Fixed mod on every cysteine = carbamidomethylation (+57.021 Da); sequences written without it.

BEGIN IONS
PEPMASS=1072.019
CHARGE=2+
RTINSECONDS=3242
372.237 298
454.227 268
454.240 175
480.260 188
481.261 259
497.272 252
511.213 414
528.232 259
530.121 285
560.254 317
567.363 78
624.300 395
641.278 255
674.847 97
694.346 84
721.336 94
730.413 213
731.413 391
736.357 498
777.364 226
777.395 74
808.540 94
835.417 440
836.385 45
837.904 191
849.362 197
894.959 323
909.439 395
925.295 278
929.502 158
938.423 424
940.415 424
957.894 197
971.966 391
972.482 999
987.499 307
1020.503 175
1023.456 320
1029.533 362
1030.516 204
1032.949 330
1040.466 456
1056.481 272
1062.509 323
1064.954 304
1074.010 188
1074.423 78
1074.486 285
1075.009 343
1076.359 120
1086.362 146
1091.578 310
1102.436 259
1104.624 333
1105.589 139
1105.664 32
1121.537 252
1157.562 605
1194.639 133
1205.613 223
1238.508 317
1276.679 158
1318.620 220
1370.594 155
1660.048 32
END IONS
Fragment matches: 567.363 y5, 730.413 y6 +Y, 1205.613 y10, 1276.679 y11 +A, 511.213 b4, 624.300 b5 +I, 938.423 b8 +NEA, 694.346 y12-H2O²⁺, 721.336 b6-NH3, 849.362 b7-H2O
What it could be:
1. YSIM[+15.9949]INEATPYNYPVPVR 0.90
Molecular formula: C98H147N23O29S
Backbone bonds with an ion: 6 of 17
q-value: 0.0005
Stretches of unproven order: Y1-M4, N6-E7, T9-N12, P14-R18

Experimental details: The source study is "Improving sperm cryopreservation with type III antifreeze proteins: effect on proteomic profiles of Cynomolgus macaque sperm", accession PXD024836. The sample: organism: Macaca fascicularis; material: sperm. Peptides were generated by digestion with trypsin. The spectra were recorded on timsTOF Pro.